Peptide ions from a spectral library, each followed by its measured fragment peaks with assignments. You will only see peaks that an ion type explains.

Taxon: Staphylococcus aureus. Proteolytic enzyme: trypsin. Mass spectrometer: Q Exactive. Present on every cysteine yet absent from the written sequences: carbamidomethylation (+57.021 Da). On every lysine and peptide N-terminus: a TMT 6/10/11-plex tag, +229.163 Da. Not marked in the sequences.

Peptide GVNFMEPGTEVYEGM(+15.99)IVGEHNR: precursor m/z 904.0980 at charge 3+
102.055	6	E immonium
104.053	10	M immonium
120.081	7	F immonium
136.076	15	Y immonium
155.081	7	int PG
175.119	8	y1
230.170	10	intact tag
238.118	16	int PGT-H2O
256.129	10	int PGT
385.172	17	int EPGT
386.260	6	b2
426.221	13	y3
484.240	5	int PGTEV
500.303	18	b3
612.285	26	y5
619.376	10	a4
647.371	39	b4
711.353	21	y6
750.417	6	a5
778.411	32	b5
824.437	10	y7
879.459	16	a6
907.455	100	b6
964.496	24	y9-CH4SO
1028.494	8	y9
1061.528	4	b8
1093.539	17	y10-CH4SO
1157.537	5	y10
1256.601	21	y11-CH4SO
1273.607	4	b10-H2O
1291.618	10	b10
1320.599	6	y11
1355.671	6	y12-CH4SO
1390.686	5	b11
Assignment confidence: 99%